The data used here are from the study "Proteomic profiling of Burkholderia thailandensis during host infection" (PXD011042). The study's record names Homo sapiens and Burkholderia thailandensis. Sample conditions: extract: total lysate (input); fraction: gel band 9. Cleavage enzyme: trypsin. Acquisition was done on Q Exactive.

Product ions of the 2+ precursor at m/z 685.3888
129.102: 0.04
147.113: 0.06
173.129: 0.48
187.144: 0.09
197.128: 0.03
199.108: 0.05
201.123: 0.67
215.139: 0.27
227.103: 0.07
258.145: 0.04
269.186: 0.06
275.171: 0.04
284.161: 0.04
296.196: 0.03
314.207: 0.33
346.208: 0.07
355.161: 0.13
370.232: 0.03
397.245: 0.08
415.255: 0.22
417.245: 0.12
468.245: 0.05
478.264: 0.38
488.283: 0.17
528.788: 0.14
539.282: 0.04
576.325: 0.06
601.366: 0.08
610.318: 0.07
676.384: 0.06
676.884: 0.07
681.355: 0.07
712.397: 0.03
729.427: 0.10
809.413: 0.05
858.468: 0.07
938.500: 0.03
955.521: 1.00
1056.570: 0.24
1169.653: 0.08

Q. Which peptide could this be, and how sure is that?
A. SLLTPEQIAAAQK [very high, 99%]

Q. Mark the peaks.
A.
* 147.113 = y1 +K
* 275.171 = y2 +Q
* 346.208 = y3 +A
* 417.245 = y4 +A
* 488.283 = y5 +A
* 601.366 = y6 +I
* 729.427 = y7 +Q
* 858.468 = y8 +E
* 955.521 = y9 +P
* 478.264 = y9++
* 1056.570 = y10 +T
* 528.788 = y10++
* 1169.653 = y11 +L
* 201.123 = b2 +SL
* 314.207 = b3 +L
* 415.255 = b4 +T
* 129.102 = y1-H2O
* 258.145 = y2-NH3
* 712.397 = y7-NH3
* 938.500 = y9-NH3
* 576.325 = y11-H2O++
* 296.196 = b3-H2O
* 397.245 = b4-H2O
* 173.129 = a2
* 676.384 = prec-H2O++
* 187.144 = internal LT-CO
* 197.128 = internal LT-H2O
* 199.108 = internal TP
* 215.139 = internal LT
* 227.103 = internal PE
* 355.161 = internal PEQ
* 468.245 = internal PEQI
* 539.282 = internal PEQIA
* 610.318 = internal PEQIAA
* 676.884 = prec-H2O++ isotope

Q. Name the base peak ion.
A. You are looking at y9 at m/z 955.521, which corresponds to the last 9 residues (PEQIAAAQK), charge 1+.